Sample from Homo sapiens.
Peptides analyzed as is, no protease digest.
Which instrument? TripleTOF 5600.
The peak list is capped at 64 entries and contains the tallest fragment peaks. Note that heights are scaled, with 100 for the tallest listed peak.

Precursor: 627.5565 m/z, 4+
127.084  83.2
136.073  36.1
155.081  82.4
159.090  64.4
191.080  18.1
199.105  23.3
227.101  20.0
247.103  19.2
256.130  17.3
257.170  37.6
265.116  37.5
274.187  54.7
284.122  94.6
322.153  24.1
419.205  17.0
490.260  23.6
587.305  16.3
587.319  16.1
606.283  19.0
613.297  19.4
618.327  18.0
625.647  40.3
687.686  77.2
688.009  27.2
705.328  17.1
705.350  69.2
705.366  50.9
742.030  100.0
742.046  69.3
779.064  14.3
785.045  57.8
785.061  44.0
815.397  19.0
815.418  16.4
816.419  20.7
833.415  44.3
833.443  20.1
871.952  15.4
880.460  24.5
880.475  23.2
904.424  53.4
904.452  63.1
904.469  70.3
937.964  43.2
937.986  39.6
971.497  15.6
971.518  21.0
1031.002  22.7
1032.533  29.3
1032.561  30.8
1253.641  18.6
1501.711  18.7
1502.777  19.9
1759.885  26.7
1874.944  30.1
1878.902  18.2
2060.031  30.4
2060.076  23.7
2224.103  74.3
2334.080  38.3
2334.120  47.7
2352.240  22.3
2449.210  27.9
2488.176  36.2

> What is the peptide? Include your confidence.
GPEYWDQETRNVKAQSQTDRV
Confidence in the match: confident, 99%
Other candidates: none

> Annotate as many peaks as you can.
* 127.084 = a2
* 136.073 = imm Y
* 155.081 = b2
* 159.090 = imm W
* 199.105 = internal-PE-CO
* 227.101 = internal-PE
* 256.130 = a3
* 257.170 = y2-NH3
* 274.187 = y2
* 284.122 = b3
* 490.260 = y4
* 587.305 = y15+++
* 613.297 = y20++++
* 618.327 = y5
* 625.647 = y16+++
* 687.686 = y17+++
* 688.009 = y17+++ isotope
* 705.350 = y6
* 742.030 = y18+++
* 785.045 = y19+++
* 815.397 = y7-H2O
* 816.419 = y14++
* 833.415 = y7
* 871.952 = y15-NH3++
* 880.460 = y15++
* 904.452 = y8
* 937.964 = y16++
* 1031.002 = y17++
* 1032.533 = y9
* 1502.777 = y13
* 1759.885 = y15
* 1874.944 = y16
* 2224.103 = y18